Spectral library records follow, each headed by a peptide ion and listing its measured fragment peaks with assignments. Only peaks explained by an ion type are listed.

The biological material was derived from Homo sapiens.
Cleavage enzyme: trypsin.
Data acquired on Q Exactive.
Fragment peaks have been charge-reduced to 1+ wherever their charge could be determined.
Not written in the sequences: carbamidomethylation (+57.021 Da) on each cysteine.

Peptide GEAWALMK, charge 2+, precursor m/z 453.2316
84.045 26 immonium E-H2O
84.081 42 immonium K-NH3
86.097 85 immonium L/I
101.107 5 immonium K
102.055 30 immonium E
104.053 8 immonium M
129.102 60 y1-H2O
130.086 37 y1-NH3
147.113 51 y1
159.076 100 a2
159.091 27 immonium W
185.130 5 internal-AL
187.071 85 b2
258.123 21 internal-AW
278.153 33 y2
329.160 25 internal-AWA
391.236 7 y3
462.272 21 y4
648.349 8 y5
719.392 24 y6
P(correct): 0.99

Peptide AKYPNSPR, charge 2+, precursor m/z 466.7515
70.066 38 immonium P
84.081 100 immonium K-NH3
87.056 5 immonium N
101.108 4 immonium K
136.076 31 immonium Y
175.119 18 y1
183.113 6 b2-NH3
200.139 65 b2
345.193 8 b3-H2O
363.203 9 b3
473.245 5 y4
570.297 43 y5
733.364 8 y6
P(correct): 0.98

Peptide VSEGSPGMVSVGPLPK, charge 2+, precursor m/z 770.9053
127.086 2 internal-PG-CO
129.102 19 y1-H2O
130.087 3 y1-NH3
147.113 3 y1
155.081 4 internal-PG
159.113 9 a2
169.097 8 b2-H2O
187.107 13 b2
199.072 2 internal-SE-H2O
217.081 11 internal-SE
226.153 2 y2-H2O
244.165 26 y2
256.092 4 internal-SEG-H2O
274.103 14 internal-SEG
286.122 3 internal-PGM
298.141 4 b3-H2O
361.135 3 internal-SEGS
385.191 3 internal-PGMV
442.194 4 b5-H2O
454.299 4 y4
472.225 4 internal-PGMVS
511.325 23 y5
610.394 7 y6
697.424 23 y7
796.487 10 y8
927.538 4 y9
984.551 9 y10
1063.592 4 y11-H2O
1081.605 100 y11
1168.640 3 y12
1225.652 7 y13
P(correct): 0.99

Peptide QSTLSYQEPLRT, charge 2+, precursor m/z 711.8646
101.071 21 a1
102.055 18 y1-H2O
136.075 100 immonium Y
198.087 17 b2-H2O
216.098 8 b2
299.134 7 b3-H2O
300.118 5 b3-NH3
486.304 43 y4
615.347 10 y5
702.860 36 prec-H2O++
743.404 11 y6
906.461 28 y7
993.495 43 y8
1106.564 9 y9
1207.618 6 y10
1294.640 7 y11
P(correct): 0.99